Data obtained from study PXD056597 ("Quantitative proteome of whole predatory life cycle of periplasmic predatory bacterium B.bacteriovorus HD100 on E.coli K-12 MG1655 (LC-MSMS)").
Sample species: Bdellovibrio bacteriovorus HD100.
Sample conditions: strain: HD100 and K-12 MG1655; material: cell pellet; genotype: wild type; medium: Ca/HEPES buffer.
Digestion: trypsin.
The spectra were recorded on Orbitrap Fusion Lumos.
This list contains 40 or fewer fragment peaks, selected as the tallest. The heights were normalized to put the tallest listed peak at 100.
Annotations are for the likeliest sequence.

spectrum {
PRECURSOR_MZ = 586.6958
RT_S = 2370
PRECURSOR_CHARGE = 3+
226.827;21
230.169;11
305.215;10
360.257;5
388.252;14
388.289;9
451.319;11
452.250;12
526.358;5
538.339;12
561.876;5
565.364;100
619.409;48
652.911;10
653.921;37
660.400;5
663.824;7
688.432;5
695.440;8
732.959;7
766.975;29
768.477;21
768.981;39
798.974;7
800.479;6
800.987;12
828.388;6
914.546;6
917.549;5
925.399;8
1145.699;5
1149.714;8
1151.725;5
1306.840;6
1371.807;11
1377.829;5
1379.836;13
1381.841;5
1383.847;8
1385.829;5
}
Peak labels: 451.319 (y1) | 619.409 (y3) | 526.358 (y4^2) | 561.876 (y5^2) | 1306.840 (y7) | 653.921 (y7^2) | 452.250 (b1) | 565.364 (prec-CH4SO^3) | 688.432 (internal-PSAK[TMTpro]) | 305.215 (tag ion)
Best hit: [TMTpro]-M[Oxidation]PSAK[TMTpro]PAK[TMTpro], probability 99%
Calculated monoisotopic mass: 1757.0691 Da | Mass error: -2.0 ppm | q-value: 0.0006 | Taxon: Bdellovibrio bacteriovorus | Measured neutral mass: 1757.066 Da | Residues whose order the peaks leave open: P2-S3, P6-A7